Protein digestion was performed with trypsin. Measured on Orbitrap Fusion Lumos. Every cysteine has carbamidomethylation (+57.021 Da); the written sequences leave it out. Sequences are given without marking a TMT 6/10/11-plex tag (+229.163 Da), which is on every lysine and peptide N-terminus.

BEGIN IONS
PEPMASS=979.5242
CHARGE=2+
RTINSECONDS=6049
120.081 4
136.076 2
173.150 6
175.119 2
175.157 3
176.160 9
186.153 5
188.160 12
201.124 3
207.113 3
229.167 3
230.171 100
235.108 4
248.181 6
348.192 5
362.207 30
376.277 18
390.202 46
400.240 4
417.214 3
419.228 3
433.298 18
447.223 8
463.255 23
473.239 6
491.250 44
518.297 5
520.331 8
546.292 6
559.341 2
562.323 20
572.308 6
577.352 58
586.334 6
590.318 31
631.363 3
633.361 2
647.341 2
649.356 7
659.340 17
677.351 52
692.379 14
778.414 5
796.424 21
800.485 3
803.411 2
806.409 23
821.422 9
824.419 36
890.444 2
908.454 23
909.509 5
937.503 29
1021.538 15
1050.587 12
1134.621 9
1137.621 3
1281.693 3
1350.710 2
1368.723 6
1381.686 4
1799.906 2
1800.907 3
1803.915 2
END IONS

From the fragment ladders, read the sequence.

Precursor m/z 979.5242, charge 2+, neutral mass 1957.034 Da.

y ions in order from the C-terminus, measured from water plus a proton (19.018):
y1 376.277: +357.259 = K(+229.16)
y2 433.298: +57.021 = G
y3 520.331: +87.033 = S
y4 577.352: +57.021 = G
y5 692.379: +115.027 = D
y6 821.422: +129.043 = E
y7 908.454: +87.032 = S
y8 1021.538: +113.084 = L/I
y9 1134.621: +113.083 = L/I
y10 1281.693: +147.072 = F
y11 1368.723: +87.030 = S
Intact peptide (MH+) less the final y ion: 589.32 = a gap that this step does not resolve

b series, read from the N-terminus, starting from a proton (1.007):
b1 390.202: +389.195 = C(+57.02) with the terminal +229.16
b2 491.250: +101.048 = T
b3 590.318: +99.068 = V
b4 677.351: +87.033 = S
b5 824.419: +147.068 = F
b6 937.503: +113.084 = L/I
b7 1050.587: +113.084 = L/I
b8 1137.621: +87.034 = S
b10 1381.686: +244.065 = possibly D + E

The sequence assigned to this spectrum is CTVSFLLSEDGSGK, and its computed mass is 1957.023 Da. Caveat: nothing in these steps tells L from I.

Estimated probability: 99%
Peak labels: 120.081 (F immonium), 201.124 (internal TV), 207.113 (internal SF-CO), 230.171 (tag ion), 235.108 (internal SF), 348.192 (internal SFL), 362.207 (a1), 376.277 (y1), 390.202 (b1), 433.298 (y2), 463.255 (a2), 473.239 (b2-H2O), 491.250 (b2), 520.331 (y3), 559.341 (y4-H2O), 562.323 (a3), 572.308 (b3-H2O), 577.352 (y4), 590.318 (b3), 649.356 (a4), 659.340 (b4-H2O), 677.351 (b4), 692.379 (y5), 796.424 (a5), 803.411 (y6-H2O), 806.409 (b5-H2O), 821.422 (y6), 824.419 (b5), 890.444 (y7-H2O), 908.454 (y7), 909.509 (a6), 937.503 (b6), 1021.538 (y8), 1050.587 (b7), 1134.621 (y9), 1137.621 (b8), 1281.693 (y10), 1350.710 (y11-H2O), 1368.723 (y11), 1381.686 (b10)